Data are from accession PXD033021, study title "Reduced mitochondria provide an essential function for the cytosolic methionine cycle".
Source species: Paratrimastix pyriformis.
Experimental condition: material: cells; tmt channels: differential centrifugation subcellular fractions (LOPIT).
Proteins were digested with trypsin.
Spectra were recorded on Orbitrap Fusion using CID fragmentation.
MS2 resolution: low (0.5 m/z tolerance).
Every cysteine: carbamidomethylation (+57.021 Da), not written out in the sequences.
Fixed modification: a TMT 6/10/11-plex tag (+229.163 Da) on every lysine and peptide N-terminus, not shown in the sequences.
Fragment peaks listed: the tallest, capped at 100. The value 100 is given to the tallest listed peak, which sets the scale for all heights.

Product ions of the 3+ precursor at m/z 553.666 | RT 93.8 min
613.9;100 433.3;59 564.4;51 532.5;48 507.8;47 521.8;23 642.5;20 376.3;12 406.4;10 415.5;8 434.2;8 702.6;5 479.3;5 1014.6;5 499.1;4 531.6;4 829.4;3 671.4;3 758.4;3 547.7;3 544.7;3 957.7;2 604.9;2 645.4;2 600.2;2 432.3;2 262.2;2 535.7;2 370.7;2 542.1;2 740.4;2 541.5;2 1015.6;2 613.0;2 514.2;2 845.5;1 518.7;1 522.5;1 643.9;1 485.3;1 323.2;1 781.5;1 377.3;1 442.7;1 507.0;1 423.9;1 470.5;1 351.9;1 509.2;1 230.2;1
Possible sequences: {"ALADASAQGIVGK": "99%"}
Mods: only the fixed ones
Molecular formula: C67[13C]8H129N17[15N]2O22
Calculated mass: 1657.9769 Da
Explained intensity: 90%
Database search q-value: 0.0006
From protein: Pseudouridine-5'-phosphate glycosidase (PAPYR_4163, A0ABQ8UQF5)
Position in protein: 250-262
Taxon: Paratrimastix pyriformis
Observed mass: 1657.976 Da
Order not fixed by the main ion series: A1-D4
Peak annotations: y1 (376.3), y1 13C (377.3), b7-H2O++ (406.4), b7++ (415.5), y2 (433.3), y2 13C (434.2), b8++ (479.3), b9++ (507.8), y9-NH3++ or y9-H2O++ (521.8), y3 (532.5), parent-H2O+++ (547.7), b10++ (564.4), b4 (600.2), b11-H2O++ (604.9), b11++ (613.9), b12++ (642.5), y4 (645.4), b5 (671.4), y5 (702.6), b6 (758.4), b7 (829.4), b8 (957.7), b9 (1014.6), b9 13C (1015.6)